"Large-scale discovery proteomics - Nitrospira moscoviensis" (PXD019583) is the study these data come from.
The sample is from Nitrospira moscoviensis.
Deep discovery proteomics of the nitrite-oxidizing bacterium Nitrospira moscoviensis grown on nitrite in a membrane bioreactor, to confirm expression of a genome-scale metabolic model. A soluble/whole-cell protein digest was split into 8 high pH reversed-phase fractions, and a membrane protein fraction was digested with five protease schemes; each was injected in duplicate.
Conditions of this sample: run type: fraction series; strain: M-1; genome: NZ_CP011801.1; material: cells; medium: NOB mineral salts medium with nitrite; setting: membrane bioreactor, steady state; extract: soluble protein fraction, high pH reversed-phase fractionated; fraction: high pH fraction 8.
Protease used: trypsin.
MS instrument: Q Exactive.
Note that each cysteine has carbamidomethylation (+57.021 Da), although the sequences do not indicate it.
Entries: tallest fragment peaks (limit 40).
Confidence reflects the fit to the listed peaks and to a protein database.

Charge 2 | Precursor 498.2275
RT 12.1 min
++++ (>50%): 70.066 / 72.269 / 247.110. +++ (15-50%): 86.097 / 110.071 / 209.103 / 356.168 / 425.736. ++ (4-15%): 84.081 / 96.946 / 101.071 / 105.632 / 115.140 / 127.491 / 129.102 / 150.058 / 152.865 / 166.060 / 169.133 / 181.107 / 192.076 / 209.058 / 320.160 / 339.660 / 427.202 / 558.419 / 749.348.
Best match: AHFAHGQPM
Certainty: 98%
Runners-up: n/a
Molecular formula: C44H62N14O11S | Calculated monoisotopic mass: 994.4443 Da | Intensity explained: 56% | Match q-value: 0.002 | Observed mass: 994.440 Da
Ion assignments: imm(P) = 70.066 | imm(Q) = 101.071 | imm(H) = 110.071 | y1 = 150.058 | a2 = 181.107 | b2 = 209.103 | y2 = 247.110 | b3 = 356.168 | b4 = 427.202 | b7 = 749.348